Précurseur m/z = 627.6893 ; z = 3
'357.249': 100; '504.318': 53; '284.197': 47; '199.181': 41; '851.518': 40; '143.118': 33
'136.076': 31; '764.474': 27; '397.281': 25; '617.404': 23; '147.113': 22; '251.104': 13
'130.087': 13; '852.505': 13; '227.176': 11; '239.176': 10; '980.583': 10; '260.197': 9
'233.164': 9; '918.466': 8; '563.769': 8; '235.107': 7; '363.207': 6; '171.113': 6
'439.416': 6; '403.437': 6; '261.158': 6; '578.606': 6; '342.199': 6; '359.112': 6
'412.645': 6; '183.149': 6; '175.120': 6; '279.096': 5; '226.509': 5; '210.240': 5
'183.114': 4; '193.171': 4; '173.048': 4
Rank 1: GLILLDYNQSFLFPLK
Estimated confidence: 0.99
Mods: none; Calculated monoisotopic mass: 1880.0448 Da; Backbone bonds with an ion: 9 of 15; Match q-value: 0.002; Taxon: Helicobacter pylori; Measured neutral mass: 1880.046 Da; Cleavage: one end was not made by the enzyme
Fragment annotation:
- 357.249: y3
- 504.318: y4
- 284.197: b3
- 199.181: internal LI-28
- 143.118: a2
- 136.076: immonium Y
- 764.474: y6
- 397.281: b4
- 617.404: y5
- 147.113: y1
- 251.104: internal DY-28
- 130.087: y1-17
- 227.176: internal LI
- 260.197: y2
- 233.164: internal FL-28
- 235.107: internal SF
- 171.113: b2
- 261.158: internal FL
- 279.096: internal DY

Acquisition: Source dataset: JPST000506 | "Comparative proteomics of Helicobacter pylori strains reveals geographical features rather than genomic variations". Recorded for this sample: organism: Helicobacter pylori. Cleaved with trypsin.